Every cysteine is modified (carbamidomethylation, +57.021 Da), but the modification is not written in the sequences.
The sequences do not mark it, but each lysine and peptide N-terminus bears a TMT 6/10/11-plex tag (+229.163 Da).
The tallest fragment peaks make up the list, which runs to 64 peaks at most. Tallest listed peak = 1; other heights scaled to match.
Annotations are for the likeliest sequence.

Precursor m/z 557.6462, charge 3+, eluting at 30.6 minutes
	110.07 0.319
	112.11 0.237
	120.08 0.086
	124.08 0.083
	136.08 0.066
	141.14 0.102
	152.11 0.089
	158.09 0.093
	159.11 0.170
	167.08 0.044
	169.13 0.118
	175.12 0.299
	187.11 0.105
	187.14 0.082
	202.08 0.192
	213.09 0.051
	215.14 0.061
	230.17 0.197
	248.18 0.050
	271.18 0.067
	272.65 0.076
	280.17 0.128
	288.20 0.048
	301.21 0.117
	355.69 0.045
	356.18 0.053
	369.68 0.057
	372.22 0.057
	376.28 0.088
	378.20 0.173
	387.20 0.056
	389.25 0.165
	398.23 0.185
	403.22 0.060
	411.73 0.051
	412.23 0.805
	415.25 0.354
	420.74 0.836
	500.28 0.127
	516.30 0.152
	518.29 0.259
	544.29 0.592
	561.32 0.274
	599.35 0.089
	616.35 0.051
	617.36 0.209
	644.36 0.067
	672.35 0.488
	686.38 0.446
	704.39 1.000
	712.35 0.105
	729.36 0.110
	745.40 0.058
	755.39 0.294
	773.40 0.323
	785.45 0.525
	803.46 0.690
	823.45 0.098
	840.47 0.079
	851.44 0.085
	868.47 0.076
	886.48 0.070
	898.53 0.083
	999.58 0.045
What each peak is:
ion	m/z
y1	175.12
y2	288.20
y3	389.25
y4	518.29
y5	617.36
y6	686.38
y7	785.45
y8	898.53
y9	999.58
b1	301.21
b2	415.25
b3	544.29
b4	672.35
b5	773.40
b6	886.48
y1-NH3	158.09
y2-NH3	271.18
y3-NH3	372.22
y4-H2O	500.28
y5-H2O	599.35
b5-H2O	755.39
b6-H2O	868.47
a3	516.30
a4	644.36
a5	745.40
int TI-CO	187.14
int TI	215.14
intact tag	230.17
Ranked matches:
1) ANEQTIVS(-h2o)VETLR (85%)
Mods: dehydration on S8; Error: -2.0 ppm; Share of listed intensity explained: 44%; Bonds covered: 12 of 12

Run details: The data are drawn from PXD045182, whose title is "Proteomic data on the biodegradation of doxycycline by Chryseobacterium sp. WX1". Sample species: Chryseobacterium sp. P567. The sample: strain: WX1; material: cells; time: 24 h; medium: doxycycline degradation medium. Digest: trypsin. Fragment spectra were generated by HCD and measured on Orbitrap Exploris 480.